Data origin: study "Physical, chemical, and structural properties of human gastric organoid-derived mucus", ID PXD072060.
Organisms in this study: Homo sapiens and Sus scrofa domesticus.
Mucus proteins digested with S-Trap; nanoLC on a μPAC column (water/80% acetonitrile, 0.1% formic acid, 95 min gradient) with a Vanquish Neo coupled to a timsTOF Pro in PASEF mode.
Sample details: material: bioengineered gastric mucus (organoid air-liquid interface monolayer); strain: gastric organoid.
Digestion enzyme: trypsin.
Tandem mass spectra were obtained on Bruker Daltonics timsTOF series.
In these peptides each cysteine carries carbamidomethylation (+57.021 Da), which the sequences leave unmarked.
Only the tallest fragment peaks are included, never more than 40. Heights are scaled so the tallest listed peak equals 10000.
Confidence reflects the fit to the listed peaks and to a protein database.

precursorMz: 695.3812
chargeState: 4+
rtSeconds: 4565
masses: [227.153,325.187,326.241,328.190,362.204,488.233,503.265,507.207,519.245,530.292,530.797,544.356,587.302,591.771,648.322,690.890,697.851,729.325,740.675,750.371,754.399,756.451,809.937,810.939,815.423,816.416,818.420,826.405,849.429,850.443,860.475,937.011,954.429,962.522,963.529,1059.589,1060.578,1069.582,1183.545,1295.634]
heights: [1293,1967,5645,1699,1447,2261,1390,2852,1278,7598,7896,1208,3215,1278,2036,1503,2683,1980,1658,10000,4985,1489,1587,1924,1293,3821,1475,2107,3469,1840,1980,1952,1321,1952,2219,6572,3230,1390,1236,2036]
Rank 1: IVLLDESFHPLNELVPLVYVEDPK
Probability: 90%
Elemental formula: C131H204N28O38
Calculated mass: 2777.4891 Da
Mass error: +2.4 ppm
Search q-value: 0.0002
Organism: Bos taurus
Neutral mass: 2777.496 Da
Residues whose order the peaks leave open: I1-L3, L4-E13, E21-K24
Ions assigned:
- int PLN, 325.187
- b3, 326.241
- y4, 488.233
- int YVED, 507.207
- y9(2+), 530.292
- y9(2+) iso1, 530.797
- y5, 587.302
- precursor-H2O(4+), 690.890
- y6, 750.371
- b13(2+), 754.399
- b14(2+), 810.939
- y21(3+), 818.420
- y7, 849.429
- b15(2+), 860.475
- y8, 962.522
- y8 iso1, 963.529
- y9, 1059.589